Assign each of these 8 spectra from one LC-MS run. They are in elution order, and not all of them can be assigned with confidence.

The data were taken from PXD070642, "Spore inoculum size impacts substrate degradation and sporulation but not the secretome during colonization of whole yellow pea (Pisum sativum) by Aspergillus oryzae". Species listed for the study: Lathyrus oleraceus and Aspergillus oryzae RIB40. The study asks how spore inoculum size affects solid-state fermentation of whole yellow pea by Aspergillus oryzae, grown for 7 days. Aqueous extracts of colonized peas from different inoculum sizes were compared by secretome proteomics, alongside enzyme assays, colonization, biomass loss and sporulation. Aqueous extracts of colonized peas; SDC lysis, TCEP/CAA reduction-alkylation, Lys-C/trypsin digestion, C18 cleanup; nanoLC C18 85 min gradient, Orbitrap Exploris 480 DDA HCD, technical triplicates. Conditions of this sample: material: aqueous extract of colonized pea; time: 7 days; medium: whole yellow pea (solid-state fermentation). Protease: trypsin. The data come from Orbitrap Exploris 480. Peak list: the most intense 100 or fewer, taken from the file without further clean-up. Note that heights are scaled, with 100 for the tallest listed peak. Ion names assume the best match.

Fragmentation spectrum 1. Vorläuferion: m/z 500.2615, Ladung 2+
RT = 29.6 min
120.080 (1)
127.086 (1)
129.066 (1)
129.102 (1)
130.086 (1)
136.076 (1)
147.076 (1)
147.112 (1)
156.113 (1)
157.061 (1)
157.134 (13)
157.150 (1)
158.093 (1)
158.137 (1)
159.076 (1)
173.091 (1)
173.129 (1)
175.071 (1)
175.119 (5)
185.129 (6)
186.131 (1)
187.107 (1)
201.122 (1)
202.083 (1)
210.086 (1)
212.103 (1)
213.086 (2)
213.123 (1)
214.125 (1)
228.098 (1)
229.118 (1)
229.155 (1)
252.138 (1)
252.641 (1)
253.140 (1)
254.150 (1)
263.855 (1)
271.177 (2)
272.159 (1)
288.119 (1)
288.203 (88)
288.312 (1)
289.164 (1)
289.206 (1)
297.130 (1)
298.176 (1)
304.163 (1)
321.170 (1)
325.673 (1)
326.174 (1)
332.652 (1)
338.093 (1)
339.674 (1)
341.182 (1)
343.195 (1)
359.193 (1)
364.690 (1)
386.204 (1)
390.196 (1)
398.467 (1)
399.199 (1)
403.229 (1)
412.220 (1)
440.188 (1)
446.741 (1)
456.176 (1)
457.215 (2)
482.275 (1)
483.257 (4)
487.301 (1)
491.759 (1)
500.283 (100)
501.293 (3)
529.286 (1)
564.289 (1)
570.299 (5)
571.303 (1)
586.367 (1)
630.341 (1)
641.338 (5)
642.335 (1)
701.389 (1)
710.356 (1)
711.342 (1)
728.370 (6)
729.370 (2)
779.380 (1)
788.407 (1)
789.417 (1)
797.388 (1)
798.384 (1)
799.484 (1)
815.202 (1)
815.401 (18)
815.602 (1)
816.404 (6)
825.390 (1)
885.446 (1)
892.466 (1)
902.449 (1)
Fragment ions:
mz,ion
175.119,y1
304.163,y2
457.215,y3
570.299,y4
641.338,y5
321.170,y5^2
728.370,y6
364.690,y6^2
815.401,y7
185.129,b2
272.159,b3
359.193,b4
158.093,y1-NH3
440.188,y3-NH3
710.356,y6-H2O
711.342,y6-NH3
797.388,y7-H2O
399.199,y7-H2O^2
254.150,b3-H2O
341.182,b4-H2O
412.220,b5-H2O
157.134,a2
158.137,a2 isotope
186.131,b2 isotope
571.303,y4 isotope
729.370,y6 isotope
816.404,y7 isotope
Plausible peptides:
#1 ALSSALH[Oxidation]ER (prob. 75%)
#2 other (prob. 25%)

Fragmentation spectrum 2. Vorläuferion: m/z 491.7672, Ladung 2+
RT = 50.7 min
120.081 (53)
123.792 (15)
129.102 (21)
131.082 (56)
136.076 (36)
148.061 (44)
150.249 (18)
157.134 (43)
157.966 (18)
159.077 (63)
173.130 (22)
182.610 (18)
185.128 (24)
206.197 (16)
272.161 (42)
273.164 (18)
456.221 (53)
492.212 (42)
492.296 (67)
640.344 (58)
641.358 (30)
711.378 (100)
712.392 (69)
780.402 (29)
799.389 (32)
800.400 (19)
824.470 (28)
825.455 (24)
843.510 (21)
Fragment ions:
mz,ion
456.221,y4
640.344,y6
711.378,y7
824.470,y8
159.077,b2
272.161,b3
129.102,y1-H2O
131.082,a2
157.134,int. AL-CO
185.128,int. AL
273.164,b3 isotope
Plausible peptides:
#1 SALAAIHDGK (prob. 80%)
#2 other (prob. 20%)

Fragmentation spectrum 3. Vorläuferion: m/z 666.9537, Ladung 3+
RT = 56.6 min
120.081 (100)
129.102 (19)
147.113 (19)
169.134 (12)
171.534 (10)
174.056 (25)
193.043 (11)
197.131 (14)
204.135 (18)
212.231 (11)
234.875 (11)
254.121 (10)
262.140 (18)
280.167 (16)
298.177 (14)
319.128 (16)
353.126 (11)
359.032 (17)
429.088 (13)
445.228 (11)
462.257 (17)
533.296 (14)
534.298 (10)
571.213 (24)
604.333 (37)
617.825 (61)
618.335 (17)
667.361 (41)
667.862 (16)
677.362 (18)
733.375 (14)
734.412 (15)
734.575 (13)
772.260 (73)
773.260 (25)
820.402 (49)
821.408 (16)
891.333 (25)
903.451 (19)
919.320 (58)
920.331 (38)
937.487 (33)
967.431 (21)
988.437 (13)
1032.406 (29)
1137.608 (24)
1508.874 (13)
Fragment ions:
mz,ion
147.113,y1
262.140,y2
462.257,y4
533.296,y5
604.333,y6
733.375,y7
820.402,y8
967.431,y9
772.260,b6
919.320,b7
1032.406,b8
129.102,y1-H2O
445.228,y4-NH3
891.333,a7
120.081,F immonium
773.260,b6 isotope
821.408,y8 isotope
920.331,b7 isotope
Plausible peptides:
#1 HEDDGW[Dioxidation]FLM[Oxidation]SEAASIDK (prob. 80%)
#2 other (prob. 20%)

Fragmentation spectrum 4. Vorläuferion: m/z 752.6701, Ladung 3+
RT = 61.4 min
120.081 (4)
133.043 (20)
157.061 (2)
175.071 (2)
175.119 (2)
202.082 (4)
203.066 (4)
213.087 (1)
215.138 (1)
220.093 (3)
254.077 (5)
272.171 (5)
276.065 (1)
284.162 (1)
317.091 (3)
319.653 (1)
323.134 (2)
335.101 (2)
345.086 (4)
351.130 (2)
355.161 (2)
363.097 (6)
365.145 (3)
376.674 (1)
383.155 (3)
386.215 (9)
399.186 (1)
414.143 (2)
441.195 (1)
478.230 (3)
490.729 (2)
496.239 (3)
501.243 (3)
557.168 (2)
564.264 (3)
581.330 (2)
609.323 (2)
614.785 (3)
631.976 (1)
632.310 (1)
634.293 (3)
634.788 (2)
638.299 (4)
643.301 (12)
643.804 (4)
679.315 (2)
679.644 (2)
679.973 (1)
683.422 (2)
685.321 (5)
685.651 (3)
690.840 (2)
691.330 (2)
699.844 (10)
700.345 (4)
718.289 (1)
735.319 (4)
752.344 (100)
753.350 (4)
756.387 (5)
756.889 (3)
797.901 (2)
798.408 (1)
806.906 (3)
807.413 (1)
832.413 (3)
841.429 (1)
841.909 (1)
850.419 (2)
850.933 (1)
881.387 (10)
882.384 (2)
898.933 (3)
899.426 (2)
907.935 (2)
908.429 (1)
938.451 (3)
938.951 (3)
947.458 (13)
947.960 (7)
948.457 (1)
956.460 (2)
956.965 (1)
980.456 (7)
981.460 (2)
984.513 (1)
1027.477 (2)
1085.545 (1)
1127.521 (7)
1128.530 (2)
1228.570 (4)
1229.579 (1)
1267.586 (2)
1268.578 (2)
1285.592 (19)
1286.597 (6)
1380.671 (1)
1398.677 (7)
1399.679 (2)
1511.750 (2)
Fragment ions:
mz,ion
175.119,y1
272.171,y2
386.215,y3
501.243,y4
638.299,y5
319.653,y5^2
376.674,y6^2
881.387,y7
441.195,y7^2
980.456,y8
490.729,y8^2
1127.521,y9
564.264,y9^2
1228.570,y10
614.785,y10^2
1285.592,y11
643.301,y11^2
1398.677,y12
699.844,y12^2
1511.750,y13
756.387,y13^2
806.906,y14^2
850.419,y15^2
898.933,y16^2
947.458,y17^2
631.976,y17^3
1027.477,y18^2
685.321,y18^3
203.066,b2
363.097,b3
557.168,b5
735.319,y6-NH3
1267.586,y11-H2O
1268.578,y11-NH3
634.293,y11-H2O^2
1380.671,y12-H2O
690.840,y12-H2O^2
691.330,y12-NH3^2
797.901,y14-H2O^2
841.429,y15-H2O^2
841.909,y15-NH3^2
938.451,y17-H2O^2
345.086,b3-H2O
175.071,a2
335.101,a3
215.138,int. TL
276.065,int. DC[Carbamidomethyl]
383.155,int. PD[Dehydrated]ST
399.186,int. D[Dehydrated]STL
496.239,int. PD[Dehydrated]STL
609.323,int. PD[Dehydrated]STLL
120.081,F immonium
133.043,C(cam) immonium
632.310,y17^3 isotope
643.804,y11^2 isotope
685.651,y18^3 isotope
700.345,y12^2 isotope
756.889,y13^2 isotope
798.408,y14-H2O^2 isotope
807.413,y14^2 isotope
882.384,y7 isotope
938.951,y17-H2O^2 isotope
947.960,y17^2 isotope
948.457,y17^2 2nd isotope
981.460,y8 isotope
1128.530,y9 isotope
1229.579,y10 isotope
1286.597,y11 isotope
1399.679,y12 isotope
Plausible peptides:
#1 SDC[Carbamidomethyl]PD[Dehydrated]STLLGTFVENHDNPR (prob. 65%)
#2 SDC[Carbamidomethyl]PDS[Dehydrated]TLLGTFVENHDNPR (prob. 15%)
#3 SDC[Carbamidomethyl]PDST[Dehydrated]LLGTFVENHDNPR (prob. 10%)
The site of the modification is ambiguous.

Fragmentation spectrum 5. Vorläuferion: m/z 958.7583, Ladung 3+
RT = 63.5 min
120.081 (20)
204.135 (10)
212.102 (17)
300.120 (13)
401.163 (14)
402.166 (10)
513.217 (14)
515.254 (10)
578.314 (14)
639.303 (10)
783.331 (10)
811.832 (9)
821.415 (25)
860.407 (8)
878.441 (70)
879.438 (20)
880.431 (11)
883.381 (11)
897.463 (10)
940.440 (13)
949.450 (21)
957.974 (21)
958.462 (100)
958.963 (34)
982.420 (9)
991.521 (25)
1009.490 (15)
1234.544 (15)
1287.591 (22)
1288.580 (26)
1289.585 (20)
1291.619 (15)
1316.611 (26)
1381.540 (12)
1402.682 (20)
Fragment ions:
mz,ion
204.135,y2
578.314,y6
821.415,y8
878.441,y9
991.521,y10
1291.619,y14
212.102,b2
513.217,b5
1381.540,b13
120.081,F immonium
879.438,y9 isotope
Plausible peptides:
#1 PNPGM[Oxidation]GSNFNSDFTTGDGALGGWTTTAGK (prob. 65%)
#2 PNP[Oxidation]GMGSNFNSDFTTGDGALGGWTTTAGK (prob. 25%)
The site of the modification is ambiguous.
Organism: Aspergillus oryzae

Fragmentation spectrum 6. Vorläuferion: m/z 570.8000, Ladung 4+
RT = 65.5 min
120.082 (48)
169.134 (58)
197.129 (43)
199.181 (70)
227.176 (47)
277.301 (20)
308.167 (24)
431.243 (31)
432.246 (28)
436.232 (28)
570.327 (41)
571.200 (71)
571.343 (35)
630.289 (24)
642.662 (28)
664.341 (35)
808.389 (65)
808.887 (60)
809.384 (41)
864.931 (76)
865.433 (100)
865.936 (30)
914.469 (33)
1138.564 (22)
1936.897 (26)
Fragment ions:
mz,ion
436.232,y4
664.341,y6
1138.564,y10
808.389,y14^2
864.931,y15^2
914.469,y16^2
227.176,b2
199.181,a2
169.134,int. PV-CO
197.129,int. PV
120.082,F immonium
808.887,y14^2 isotope
809.384,y14^2 2nd isotope
865.433,y15^2 isotope
865.936,y15^2 2nd isotope
Plausible peptides:
#1 ILEPVLGW[Dioxidation]TTHHSIVEFGGR (prob. 35%)
#2 other (prob. 65%)

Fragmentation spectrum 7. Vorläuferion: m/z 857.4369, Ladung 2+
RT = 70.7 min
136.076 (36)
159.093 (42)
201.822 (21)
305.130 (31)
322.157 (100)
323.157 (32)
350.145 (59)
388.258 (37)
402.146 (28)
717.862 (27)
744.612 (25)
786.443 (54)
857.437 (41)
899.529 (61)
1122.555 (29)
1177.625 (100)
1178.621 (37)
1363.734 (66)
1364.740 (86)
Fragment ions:
mz,ion
388.258,y4
786.443,y9
899.529,y10
1177.625,y12
1363.734,y14
350.145,b2
322.157,a2
136.076,Y immonium
159.093,W immonium
1178.621,y12 isotope
1364.740,y14 isotope
Plausible peptides:
#1 WYSVYDLGNGAVGLAK at M+1 (prob. 90%)
Explained intensity: 74%
Bonds covered: 5 of 15
Organism: Aspergillus oryzae

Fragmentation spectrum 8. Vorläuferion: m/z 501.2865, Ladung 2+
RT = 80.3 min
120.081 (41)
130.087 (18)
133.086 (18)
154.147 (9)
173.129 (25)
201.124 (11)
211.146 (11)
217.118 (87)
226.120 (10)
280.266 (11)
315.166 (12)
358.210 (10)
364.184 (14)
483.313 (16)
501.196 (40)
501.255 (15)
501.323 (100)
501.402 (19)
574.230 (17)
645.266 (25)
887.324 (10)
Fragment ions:
mz,ion
217.118,y2
364.184,y3
201.124,b2
315.166,b3
173.129,a2
211.146,int. LP
358.210,int. PLF
120.081,F immonium
Plausible peptides:
#1 SINLPLFPT (prob. 98%)
Error: -0.9 ppm
Explained intensity: 41%
Bonds covered: 4 of 8
Organism: Aspergillus oryzae